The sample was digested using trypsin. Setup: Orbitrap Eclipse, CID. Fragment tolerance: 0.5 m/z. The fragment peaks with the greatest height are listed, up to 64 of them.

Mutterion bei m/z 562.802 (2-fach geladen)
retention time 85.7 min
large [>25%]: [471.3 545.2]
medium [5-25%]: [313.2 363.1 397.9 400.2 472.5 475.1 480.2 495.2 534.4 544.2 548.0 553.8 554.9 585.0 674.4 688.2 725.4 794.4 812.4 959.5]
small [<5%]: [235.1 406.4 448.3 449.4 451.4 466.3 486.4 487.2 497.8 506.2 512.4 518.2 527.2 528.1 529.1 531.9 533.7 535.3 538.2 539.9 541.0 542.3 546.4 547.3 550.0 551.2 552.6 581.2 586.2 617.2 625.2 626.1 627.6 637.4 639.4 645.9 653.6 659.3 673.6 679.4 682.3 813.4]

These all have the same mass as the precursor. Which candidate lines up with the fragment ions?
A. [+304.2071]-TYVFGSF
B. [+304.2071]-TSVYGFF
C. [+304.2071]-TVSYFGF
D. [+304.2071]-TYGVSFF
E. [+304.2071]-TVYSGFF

Candidate D. Matched b and y ions stand at 2 for A, 5 for B, 3 for C, 7 for D and 4 for E.

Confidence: probable
Ions assigned: {"313.2": "y2", "400.2": "y3", "406.4": "b1", "553.8": "p-H2O 2+", "725.4": "b4", "794.4": "b5-H2O", "812.4": "b5", "813.4": "b5 iso1", "959.5": "b6"}